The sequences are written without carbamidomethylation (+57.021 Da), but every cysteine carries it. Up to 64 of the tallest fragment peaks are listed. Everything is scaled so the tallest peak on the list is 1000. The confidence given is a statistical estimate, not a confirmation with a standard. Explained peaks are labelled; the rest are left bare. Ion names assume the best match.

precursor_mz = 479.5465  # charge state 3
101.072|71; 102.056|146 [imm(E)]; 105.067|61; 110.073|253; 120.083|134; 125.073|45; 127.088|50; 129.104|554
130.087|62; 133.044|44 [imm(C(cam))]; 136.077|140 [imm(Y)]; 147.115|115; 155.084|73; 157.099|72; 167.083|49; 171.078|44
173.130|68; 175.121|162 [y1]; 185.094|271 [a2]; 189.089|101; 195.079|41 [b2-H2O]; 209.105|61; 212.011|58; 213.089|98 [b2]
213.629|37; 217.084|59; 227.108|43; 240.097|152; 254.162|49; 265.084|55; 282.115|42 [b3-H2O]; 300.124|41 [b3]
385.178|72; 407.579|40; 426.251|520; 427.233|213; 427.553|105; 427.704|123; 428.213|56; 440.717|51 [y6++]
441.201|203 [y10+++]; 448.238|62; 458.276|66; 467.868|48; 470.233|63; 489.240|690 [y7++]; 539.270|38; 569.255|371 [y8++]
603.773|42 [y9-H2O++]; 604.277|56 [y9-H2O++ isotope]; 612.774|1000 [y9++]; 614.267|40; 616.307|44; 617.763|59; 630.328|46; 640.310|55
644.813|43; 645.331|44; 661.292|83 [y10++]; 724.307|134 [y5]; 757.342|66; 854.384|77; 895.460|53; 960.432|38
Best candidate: DPSCPRPECYR
Estimated confidence: near certain
Chemical formula: C58H89N19O20S2 | Cleavages seen: 7 of 10 | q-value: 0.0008 | Precursor neutral mass: 1435.618 Da | Order not shown by the fragments: P7-Y10

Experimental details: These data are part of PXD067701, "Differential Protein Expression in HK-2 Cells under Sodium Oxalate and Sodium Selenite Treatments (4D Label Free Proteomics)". The sample analysed here came from Homo sapiens. Sample conditions: strain: HK-2; material: cells. The proteins were cleaved with trypsin. Acquisition details: instrument Q Exactive, fragmentation HCD.